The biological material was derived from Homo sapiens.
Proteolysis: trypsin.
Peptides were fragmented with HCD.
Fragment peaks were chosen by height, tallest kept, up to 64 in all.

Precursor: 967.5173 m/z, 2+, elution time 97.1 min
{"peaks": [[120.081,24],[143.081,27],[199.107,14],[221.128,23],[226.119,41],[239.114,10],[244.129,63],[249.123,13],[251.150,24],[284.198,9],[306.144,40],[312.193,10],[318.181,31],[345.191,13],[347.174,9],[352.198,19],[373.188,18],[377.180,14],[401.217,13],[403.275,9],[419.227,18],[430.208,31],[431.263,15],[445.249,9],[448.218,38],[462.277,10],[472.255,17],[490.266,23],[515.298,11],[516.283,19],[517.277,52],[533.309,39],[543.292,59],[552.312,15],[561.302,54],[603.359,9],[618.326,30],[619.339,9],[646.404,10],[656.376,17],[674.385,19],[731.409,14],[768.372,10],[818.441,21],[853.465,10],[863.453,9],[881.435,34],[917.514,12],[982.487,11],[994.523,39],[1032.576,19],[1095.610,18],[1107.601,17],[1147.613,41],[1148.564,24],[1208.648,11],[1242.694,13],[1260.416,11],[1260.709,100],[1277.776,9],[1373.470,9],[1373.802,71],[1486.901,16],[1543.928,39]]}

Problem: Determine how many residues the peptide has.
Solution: 18 residues long.

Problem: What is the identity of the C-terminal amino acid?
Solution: Phenylalanine (F)

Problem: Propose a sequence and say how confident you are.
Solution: AATFGLILDDVSLTHLTF (high, 99%)

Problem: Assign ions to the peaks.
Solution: 120.081 -> imm. F, 143.081 -> b2, 226.119 -> b3-H2O, 244.129 -> b3, 249.123 -> y2-H2O, 284.198 -> internal GLI, 306.144 -> internal TFG, 318.181 -> internal FGL, 352.198 -> internal LTH, 373.188 -> b4-H2O, 377.180 -> internal ATFG, 419.227 -> internal TFGL, 430.208 -> b5-H2O, 431.263 -> internal FGLI, 448.218 -> b5, 517.277 -> y4, 533.309 -> a6, 543.292 -> b6-H2O, 561.302 -> b6, 618.326 -> y5, 619.339 -> y5 13C, 656.376 -> b7-H2O, 674.385 -> b7, 731.409 -> y6, 818.441 -> y7, 917.514 -> y8

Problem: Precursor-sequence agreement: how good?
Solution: The calculated m/z equals 967.5171; accordingly, the error equals +0.2 ppm.

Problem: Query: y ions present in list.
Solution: y4, y5, y6, y7 and y8.

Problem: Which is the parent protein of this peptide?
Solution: Prohibitin 1 (PHB1, P35232), residues 158 to 175.